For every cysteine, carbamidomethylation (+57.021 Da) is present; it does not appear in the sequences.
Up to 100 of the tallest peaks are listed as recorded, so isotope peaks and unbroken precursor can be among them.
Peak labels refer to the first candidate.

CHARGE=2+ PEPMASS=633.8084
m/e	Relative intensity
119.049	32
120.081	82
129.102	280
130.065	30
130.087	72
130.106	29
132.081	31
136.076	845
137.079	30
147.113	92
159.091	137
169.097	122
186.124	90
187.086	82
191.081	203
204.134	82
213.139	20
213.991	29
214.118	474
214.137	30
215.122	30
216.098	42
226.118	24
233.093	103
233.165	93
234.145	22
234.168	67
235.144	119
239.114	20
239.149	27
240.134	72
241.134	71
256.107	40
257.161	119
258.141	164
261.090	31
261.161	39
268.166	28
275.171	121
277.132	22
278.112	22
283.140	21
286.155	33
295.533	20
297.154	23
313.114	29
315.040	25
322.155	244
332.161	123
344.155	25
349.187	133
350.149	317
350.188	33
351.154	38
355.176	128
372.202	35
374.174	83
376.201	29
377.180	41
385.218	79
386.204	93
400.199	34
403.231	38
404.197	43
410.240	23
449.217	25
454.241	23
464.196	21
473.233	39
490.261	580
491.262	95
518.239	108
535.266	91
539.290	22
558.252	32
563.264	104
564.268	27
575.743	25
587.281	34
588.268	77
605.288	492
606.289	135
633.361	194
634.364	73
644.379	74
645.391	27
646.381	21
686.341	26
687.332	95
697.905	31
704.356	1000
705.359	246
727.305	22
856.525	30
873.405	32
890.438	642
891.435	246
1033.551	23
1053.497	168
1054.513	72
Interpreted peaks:
129.102: y1-H2O
130.087: y1-NH3
130.106: y1-H2O M+1
136.076: Y immonium
137.079: Y immonium M+1
147.113: y1
159.091: W immonium
186.124: a3
214.118: b3
215.122: b3 M+1
216.098: internal-SQ
257.161: y2-H2O
258.141: y2-NH3
275.171: y2
286.155: internal-WV
322.155: internal-YW-CO
344.155: internal-SQQ
349.187: a4
350.149: internal-YW
350.188: a4 M+1
351.154: internal-YW M+1
377.180: b4
385.218: y3-H2O
386.204: y3-NH3
403.231: y3
449.217: internal-VYW
473.233: y4-NH3
490.261: y4
491.262: y4 M+1
535.266: a5
563.264: b5
564.268: b5 M+1
587.281: y5-H2O
605.288: y5
606.289: y5 M+1
686.341: y6-H2O
687.332: y6-NH3
704.356: y6
705.359: y6 M+1
873.405: y7-NH3
890.438: y7
891.435: y7 M+1
1053.497: y8
ID: GGVYWVDSQQK
ID confidence: very strong, 99%
Alternative assignments: n/a
Formula: C57H83N15O18
Theoretical neutral mass: 1265.6041 Da
Error: -1.4 ppm
Share of listed intensity explained: 72%
Bond coverage: 8 of 10
Stretches of unproven order: G1-V3

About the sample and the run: Sample source (organism): Homo sapiens. MS2 fragmentation method: HCD.